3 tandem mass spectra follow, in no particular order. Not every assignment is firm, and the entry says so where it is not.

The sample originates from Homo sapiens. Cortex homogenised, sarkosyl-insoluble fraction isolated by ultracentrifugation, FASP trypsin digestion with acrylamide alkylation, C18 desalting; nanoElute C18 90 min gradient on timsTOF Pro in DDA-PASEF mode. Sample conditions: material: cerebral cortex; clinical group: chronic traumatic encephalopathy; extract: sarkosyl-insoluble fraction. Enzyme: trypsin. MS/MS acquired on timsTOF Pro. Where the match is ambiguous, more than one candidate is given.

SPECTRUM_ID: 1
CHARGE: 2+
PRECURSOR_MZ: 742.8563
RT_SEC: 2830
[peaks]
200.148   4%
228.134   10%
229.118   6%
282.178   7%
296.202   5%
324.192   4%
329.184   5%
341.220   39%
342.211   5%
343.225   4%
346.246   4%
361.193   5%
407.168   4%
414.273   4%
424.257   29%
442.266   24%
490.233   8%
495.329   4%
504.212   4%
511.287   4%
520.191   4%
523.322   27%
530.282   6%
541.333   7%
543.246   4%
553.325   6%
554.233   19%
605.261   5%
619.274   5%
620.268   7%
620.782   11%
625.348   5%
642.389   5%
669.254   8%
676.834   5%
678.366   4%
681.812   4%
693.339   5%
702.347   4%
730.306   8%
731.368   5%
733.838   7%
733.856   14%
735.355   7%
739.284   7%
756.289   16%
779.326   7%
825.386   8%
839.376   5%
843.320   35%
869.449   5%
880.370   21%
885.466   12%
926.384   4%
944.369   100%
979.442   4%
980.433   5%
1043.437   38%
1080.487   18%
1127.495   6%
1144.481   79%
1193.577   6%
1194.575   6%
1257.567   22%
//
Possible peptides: {"NLLTVTSSDEM(ox)MK": "tentative", "NLLTVTSSDEMM(ox)K": "tentative"}
The peaks do not settle the modification site.
Matched peaks (top candidate): {"y(4)+": 554.233, "y(5)+": 669.254, "y(6)+": 756.289, "y(7)+": 843.320, "y(8)+": 944.369, "y(9)+": 1043.437, "y(10)+": 1144.481, "y(11)+": 1257.567, "b(2)+": 228.134, "b(3)+": 341.220, "b(4)+": 442.266, "b(5)+": 541.333, "y(3)-CH4SO+": 361.193, "y(4)-CH4SO+": 490.233, "y(5)-CH4SO+": 605.261, "y(7)-CH4SO+": 779.326, "y(8)-CH4SO+": 880.370, "y(9)-CH4SO+": 979.442, "y(10)-CH4SO+": 1080.487, "y(11)-CH4SO+": 1193.577, "b(3)-NH3+": 324.192, "b(4)-H2O+": 424.257, "b(5)-H2O+": 523.322, "b(6)-NH3+": 625.348, "a(4)+": 414.273, "p-H2O++": 733.838, "y(11)-CH4SO+ 13C": 1194.575}

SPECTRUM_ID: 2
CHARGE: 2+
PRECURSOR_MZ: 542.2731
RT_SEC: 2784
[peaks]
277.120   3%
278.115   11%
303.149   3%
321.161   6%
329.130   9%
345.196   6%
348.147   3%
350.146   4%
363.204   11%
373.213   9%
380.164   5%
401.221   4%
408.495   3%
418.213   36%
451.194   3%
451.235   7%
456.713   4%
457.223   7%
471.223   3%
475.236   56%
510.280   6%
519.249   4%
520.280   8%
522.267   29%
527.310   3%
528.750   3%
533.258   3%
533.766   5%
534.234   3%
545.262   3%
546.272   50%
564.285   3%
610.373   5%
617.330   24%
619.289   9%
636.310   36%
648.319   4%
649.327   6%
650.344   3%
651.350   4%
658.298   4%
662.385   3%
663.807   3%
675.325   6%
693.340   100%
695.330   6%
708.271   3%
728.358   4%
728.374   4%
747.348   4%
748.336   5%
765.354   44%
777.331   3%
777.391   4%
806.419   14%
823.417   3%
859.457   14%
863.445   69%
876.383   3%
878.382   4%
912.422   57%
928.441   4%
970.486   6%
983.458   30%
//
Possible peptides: {"GYGLFAGPC(pam)K": "confident"}
Matched peaks: {"y(2)+": 321.161, "y(3)+": 418.213, "y(4)+": 475.236, "y(5)+": 546.272, "y(6)+": 693.340, "y(7)+": 806.419, "y(8)+": 863.445, "b(3)+": 278.115, "y(2)-H2O+": 303.149, "y(4)-H2O+": 457.223, "b(7)-H2O+": 648.319, "p-H2O++": 533.258, "internal GPC(pam)": 329.130}

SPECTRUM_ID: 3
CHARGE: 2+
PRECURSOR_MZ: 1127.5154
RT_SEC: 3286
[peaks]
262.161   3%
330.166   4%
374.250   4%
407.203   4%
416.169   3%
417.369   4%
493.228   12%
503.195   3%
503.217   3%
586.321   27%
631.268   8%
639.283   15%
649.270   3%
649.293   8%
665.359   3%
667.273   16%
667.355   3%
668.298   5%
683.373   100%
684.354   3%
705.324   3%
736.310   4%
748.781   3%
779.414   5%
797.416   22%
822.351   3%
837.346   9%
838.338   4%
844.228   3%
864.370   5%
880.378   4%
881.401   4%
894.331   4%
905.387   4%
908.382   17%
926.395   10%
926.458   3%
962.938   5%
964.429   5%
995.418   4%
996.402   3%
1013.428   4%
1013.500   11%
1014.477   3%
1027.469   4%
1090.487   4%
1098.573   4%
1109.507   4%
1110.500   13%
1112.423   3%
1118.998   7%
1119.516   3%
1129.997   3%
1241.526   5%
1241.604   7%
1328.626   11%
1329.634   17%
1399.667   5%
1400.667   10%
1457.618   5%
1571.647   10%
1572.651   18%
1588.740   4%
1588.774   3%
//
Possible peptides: {"SLEYC(pam)STASIDSENPPDLNK": "confident"}
Matched peaks: {"y(5)+": 586.321, "y(6)+": 683.373, "y(7)+": 797.416, "y(8)+": 926.458, "y(9)+": 1013.500, "y(11)+": 1241.604, "y(12)+": 1328.626, "y(13)+": 1399.667, "y(16)++": 881.401, "y(17)++": 962.938, "y(18)++": 1027.469, "b(3)+": 330.166, "b(4)+": 493.228, "b(5)+": 667.273, "b(8)+": 926.395, "b(9)+": 1013.428, "b(11)+": 1241.526, "b(13)+": 1457.618, "b(14)+": 1571.647, "y(6)-H2O+": 665.359, "y(7)-H2O+": 779.414, "y(10)-H2O+": 1110.500, "b(5)-H2O+": 649.270, "b(6)-H2O+": 736.310, "b(7)-H2O+": 837.346, "b(8)-H2O+": 908.382, "b(9)-H2O+": 995.418, "a(5)+": 639.283, "p-NH3++": 1118.998, "y(12)+ 13C": 1329.634, "b(14)+ 13C": 1572.651}